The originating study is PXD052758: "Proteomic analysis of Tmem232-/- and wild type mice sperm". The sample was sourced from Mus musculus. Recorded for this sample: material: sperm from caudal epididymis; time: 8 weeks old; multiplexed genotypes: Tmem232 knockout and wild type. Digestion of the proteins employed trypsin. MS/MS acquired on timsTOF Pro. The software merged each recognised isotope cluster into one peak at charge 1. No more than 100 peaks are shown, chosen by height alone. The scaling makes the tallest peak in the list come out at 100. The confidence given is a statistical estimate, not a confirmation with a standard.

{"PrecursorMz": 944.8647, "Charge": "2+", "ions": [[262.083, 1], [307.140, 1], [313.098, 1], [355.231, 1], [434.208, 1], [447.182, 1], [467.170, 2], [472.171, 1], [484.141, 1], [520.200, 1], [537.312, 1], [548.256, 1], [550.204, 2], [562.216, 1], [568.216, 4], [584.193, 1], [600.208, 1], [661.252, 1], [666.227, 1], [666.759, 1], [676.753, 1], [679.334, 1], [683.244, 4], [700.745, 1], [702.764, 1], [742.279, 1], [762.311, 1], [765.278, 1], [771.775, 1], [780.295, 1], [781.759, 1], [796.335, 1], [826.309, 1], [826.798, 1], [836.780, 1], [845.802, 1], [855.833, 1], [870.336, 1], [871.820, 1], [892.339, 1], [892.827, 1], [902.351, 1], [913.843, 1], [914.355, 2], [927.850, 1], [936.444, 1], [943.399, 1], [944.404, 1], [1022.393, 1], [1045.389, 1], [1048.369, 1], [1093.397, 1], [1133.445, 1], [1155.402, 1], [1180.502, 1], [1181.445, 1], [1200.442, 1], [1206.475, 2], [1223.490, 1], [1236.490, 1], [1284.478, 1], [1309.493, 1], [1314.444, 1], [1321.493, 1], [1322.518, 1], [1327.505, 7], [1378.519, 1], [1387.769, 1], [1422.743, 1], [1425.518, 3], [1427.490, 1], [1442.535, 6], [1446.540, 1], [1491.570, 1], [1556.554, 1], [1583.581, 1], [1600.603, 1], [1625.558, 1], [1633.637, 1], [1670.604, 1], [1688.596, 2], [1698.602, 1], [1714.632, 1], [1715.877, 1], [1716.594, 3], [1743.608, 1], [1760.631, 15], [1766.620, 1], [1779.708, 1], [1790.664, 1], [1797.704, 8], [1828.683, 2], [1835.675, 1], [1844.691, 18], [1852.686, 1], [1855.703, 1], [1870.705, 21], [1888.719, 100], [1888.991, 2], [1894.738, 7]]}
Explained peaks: y2 307.140 | y3 467.170 | y4 568.216 | y5 683.244 | y6 796.335 | y11 1442.535 | y13 1688.596 | b4 447.182 | b9 1093.397 | b10 1206.475 | b11 1321.493 | y4-H2O 550.204 | y5-NH3 666.227 | y11-NH3 1425.518 | y13-H2O 1670.604 | p 1888.719
Matches:
1. TVMDDFAQFLDTC[Carbamidomethyl]C[Carbamidomethyl]K and a calcium ion in place of two protons (+37.947 Da), position not fixed by the fragments [0.40]
Observed mass: 1887.715 Da